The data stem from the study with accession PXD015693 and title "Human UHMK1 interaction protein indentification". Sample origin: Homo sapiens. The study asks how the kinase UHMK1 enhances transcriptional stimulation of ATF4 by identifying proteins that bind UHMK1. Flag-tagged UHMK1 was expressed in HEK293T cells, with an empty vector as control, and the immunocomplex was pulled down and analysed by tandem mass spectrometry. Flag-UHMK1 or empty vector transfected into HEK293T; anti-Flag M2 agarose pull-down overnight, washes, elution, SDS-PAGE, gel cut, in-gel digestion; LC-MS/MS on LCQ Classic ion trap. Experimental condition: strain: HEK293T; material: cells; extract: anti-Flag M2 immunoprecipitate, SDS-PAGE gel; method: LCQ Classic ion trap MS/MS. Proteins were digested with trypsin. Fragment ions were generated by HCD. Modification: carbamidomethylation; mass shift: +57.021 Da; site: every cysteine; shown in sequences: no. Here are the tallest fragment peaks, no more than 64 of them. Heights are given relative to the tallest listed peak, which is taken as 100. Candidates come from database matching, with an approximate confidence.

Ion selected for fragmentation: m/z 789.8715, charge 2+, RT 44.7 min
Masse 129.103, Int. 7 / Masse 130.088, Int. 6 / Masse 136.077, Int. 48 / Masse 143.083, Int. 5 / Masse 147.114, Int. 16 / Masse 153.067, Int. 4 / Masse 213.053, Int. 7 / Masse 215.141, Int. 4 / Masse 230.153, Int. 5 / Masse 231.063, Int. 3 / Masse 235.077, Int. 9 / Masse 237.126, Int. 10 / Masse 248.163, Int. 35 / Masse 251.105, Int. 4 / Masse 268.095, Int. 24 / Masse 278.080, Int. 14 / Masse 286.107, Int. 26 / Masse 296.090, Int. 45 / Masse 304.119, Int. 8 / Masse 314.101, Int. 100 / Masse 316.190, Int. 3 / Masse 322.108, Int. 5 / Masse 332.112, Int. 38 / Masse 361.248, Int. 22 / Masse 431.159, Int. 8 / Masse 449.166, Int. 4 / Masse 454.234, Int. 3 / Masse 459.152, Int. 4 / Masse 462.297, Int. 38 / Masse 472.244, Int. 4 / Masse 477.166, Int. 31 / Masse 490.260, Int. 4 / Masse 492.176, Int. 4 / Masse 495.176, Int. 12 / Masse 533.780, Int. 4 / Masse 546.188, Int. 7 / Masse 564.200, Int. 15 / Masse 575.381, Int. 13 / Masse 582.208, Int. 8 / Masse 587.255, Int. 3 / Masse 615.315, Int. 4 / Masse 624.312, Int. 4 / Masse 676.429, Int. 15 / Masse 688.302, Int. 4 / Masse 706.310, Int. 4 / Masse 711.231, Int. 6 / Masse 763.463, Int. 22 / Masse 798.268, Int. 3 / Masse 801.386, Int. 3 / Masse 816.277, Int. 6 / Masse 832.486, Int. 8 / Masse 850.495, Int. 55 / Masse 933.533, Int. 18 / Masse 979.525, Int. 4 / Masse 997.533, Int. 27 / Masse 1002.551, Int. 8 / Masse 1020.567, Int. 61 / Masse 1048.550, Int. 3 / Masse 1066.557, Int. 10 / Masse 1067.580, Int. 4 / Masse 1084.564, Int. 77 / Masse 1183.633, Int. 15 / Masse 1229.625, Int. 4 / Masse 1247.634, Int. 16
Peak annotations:
129.103	y1-H2O+
130.088	y1-NH3+
136.077	Y immonium
147.114	y1+
213.053	b2-H2O+
215.141	internal-TL
230.153	y2-H2O+
231.063	b2+
235.077	internal-SM[Oxidation]
248.163	y2+
251.105	internal-YS
304.119	a3+
314.101	b3-H2O+
316.190	internal-TLT
322.108	internal-SM[Oxidation]S
332.112	b3+
361.248	y3+
462.297	y4+
477.166	b4-H2O+
490.260	y9-H2O++
495.176	b4+
533.780	y10-H2O++
564.200	b5-H2O+
575.381	y5+
582.208	b5+
615.315	y11-H2O++
676.429	y6+
711.231	b6-H2O+
763.463	y7+
798.268	b7-H2O+
816.277	b7+
832.486	y8-H2O+
850.495	y8+
933.533	y9-CH4SO+
979.525	y9-H2O+
997.533	y9+
1020.567	y10-CH4SO+
1066.557	y10-H2O+
1084.564	y10+
1183.633	y11-CH4SO+
1229.625	y11-H2O+
1247.634	y11+
Best candidate: [Formyl]-DSTYSM[Oxidation]SSTLTLTK
Certainty: moderate, 75%
Close rivals: DS[Formyl]TYSM[Oxidation]SSTLTLTK [very low, 10%]
Too few site-determining ions to place the modification firmly.
Observed mass: 1577.728 Da